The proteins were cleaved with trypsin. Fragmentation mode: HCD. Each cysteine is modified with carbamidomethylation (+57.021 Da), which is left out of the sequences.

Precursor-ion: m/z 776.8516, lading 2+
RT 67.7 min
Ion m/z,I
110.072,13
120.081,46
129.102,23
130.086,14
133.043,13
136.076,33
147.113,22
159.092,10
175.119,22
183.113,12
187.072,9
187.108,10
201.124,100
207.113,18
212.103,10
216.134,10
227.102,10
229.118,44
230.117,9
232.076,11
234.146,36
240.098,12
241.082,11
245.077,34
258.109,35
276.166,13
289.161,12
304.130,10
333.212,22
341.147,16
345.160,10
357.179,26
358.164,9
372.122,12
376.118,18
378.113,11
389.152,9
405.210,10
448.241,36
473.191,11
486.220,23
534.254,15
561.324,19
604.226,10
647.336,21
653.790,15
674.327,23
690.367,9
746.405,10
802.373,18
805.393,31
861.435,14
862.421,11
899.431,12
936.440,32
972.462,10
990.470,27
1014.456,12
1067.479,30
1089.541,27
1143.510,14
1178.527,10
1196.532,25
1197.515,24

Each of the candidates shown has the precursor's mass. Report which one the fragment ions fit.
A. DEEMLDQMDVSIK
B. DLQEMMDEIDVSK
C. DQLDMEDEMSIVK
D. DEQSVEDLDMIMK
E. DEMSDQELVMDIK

Best fit: B
Matched b and y ions per candidate: 3 for A, 13 for B, 3 for C, 2 for D and 3 for E.

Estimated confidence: almost certain, 99%
Interpreted peaks: y1-H2O 129.102, y1-NH3 130.086, y1 147.113, internal-VS 187.108, a2 201.124, y2-H2O 216.134, b2 229.118, y2 234.146, internal-QE-H2O 240.098, internal-DE 245.077, internal-QE 258.109, y3 333.212, b3 357.179, internal-DEI 358.164, internal-MDE 376.118, internal-MMD 378.113, internal-QEM 389.152, y4 448.241, internal-DEID 473.191, b4 486.220, y5 561.324, y11-H2O(2+) 653.790, y6 690.367, y7 805.393, y8 936.440, y9 1067.479, y10 1196.532